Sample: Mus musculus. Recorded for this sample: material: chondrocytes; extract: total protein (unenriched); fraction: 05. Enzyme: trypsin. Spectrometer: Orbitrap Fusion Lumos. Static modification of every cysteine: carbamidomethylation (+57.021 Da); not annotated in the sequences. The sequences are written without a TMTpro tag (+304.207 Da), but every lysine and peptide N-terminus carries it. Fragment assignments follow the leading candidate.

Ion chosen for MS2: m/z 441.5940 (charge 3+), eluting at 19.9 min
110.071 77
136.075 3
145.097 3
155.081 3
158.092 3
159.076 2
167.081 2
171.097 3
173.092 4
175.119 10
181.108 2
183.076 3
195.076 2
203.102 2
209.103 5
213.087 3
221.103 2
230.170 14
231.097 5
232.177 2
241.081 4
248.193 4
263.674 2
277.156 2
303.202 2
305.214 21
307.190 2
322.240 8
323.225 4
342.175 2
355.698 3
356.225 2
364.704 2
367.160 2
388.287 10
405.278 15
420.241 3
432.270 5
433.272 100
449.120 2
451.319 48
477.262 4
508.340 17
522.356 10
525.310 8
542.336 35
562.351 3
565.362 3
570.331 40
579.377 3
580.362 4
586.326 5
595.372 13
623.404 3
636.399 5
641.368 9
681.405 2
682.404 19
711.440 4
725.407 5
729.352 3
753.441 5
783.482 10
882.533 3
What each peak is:
451.32,y1
508.34,y2
595.37,y3
682.40,y4
753.44,y5
433.27,b1
570.33,b2
641.37,b3
364.70,b4^2
277.16,b2-17^2
355.70,b4-18^2
405.28,a1
542.34,a2
159.08,internal-AS
181.11,internal-HA-28
209.10,internal-HA
110.07,imm H
305.21,whole tag
Best candidate: QHASSGK (0.99)
Modified residues: only the fixed ones | Calculated monoisotopic mass: 1321.7599 Da | Cleavages seen: 6 of 6 | Organism: Mus musculus | Residues the ladder does not order: none